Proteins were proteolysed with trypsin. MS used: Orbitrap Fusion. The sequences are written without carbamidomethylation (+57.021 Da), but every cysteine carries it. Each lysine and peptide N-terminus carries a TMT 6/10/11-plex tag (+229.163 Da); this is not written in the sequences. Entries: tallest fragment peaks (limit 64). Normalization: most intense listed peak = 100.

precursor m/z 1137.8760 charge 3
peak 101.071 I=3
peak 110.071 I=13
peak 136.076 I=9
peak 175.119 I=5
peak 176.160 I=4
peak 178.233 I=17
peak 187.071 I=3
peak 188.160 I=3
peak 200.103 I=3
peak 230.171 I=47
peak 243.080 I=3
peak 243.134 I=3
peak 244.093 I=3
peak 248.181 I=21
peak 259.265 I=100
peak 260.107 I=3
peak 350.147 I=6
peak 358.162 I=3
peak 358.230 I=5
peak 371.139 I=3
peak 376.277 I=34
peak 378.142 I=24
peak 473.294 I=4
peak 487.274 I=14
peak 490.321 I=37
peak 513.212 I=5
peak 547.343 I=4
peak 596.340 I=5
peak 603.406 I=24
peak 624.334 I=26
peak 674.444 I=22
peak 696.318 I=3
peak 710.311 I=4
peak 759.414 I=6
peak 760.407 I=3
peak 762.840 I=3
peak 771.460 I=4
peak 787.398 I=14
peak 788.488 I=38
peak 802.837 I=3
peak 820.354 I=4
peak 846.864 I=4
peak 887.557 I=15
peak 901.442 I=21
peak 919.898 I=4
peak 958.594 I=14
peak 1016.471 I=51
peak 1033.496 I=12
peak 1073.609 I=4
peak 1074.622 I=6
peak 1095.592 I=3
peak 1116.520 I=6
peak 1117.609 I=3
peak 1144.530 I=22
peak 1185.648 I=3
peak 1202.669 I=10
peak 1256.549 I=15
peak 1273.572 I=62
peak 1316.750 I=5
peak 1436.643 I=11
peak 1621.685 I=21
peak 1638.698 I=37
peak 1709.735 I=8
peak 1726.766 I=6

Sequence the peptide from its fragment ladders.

From precursor m/z 1137.8760 and charge 3+, the neutral mass comes to 3410.606 Da.

For the y series, read from the C-terminus and start from water plus a proton (19.018):
y1 376.277: +357.259 = K(+229.16)
y2 490.321: +114.044 = N
y3 603.406: +113.085 = L/I
y4 674.444: +71.038 = A
y5 788.488: +114.044 = N
y6 887.557: +99.069 = V
y7 958.594: +71.037 = A
y9 1202.669: +244.075 = tentatively D + E, or M(+15.99) + P, order unknown
Going from the last y ion to the whole peptide (MH+): 2208.94 = a gap, not read here

b series, N-terminal residue first, counted from a proton (1.007):
b1 358.230: +357.223 = Q with the terminal +229.16
b2 487.274: +129.044 = E
b3 624.334: +137.060 = H
b4 787.398: +163.064 = Y
b5 901.442: +114.044 = N
b6 1016.471: +115.029 = D
b7 1144.530: +128.059 = Q
b8 1273.572: +129.042 = E
b9 1436.643: +163.071 = Y
b11 1638.698: +202.055 = tentatively D + S, order unknown
b12 1709.735: +71.037 = A

From b 1709.735, y 1202.669 and the neutral mass: 500.22 = a gap, not read here

From these steps alone: QEHYNDQEY(202.055 Da)A(500.22 Da)(244.075 Da)AVNALNK. L = Leu or Ile.

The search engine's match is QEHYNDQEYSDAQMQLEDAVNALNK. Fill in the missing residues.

Gap 202.055 -> SD (202.059)
Gap 500.22 -> QMQL (500.242)
Gap 244.075 -> ED (244.070)
The peptide's calculated mass is 3410.609 Da.

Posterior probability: 99%
Fragment assignments: [(1273.572, "b8"), (1016.471, "b6"), (230.171, "cleaved tag"), (788.488, "y5"), (490.321, "y2"), (1638.698, "b11"), (376.277, "y1"), (624.334, "b3"), (603.406, "y3"), (1144.530, "b7"), (674.444, "y4"), (901.442, "b5"), (1621.685, "b11-NH3"), (887.557, "y6"), (1256.549, "b8-NH3"), (958.594, "y7"), (787.398, "b4"), (487.274, "b2"), (110.071, "imm. H"), (1436.643, "b9"), (1202.669, "y9"), (136.076, "imm. Y"), (1709.735, "b12"), (596.340, "a3"), (358.230, "b1"), (710.311, "b9-NH3^2+"), (473.294, "y2-NH3"), (771.460, "y5-NH3"), (846.864, "b12-NH3^2+"), (101.071, "imm. Q"), (260.107, "internal QM"), (200.103, "internal AQ"), (358.162, "internal LED"), (243.134, "internal LE"), (244.093, "internal DQ"), (187.071, "internal DA"), (1185.648, "y9-NH3")]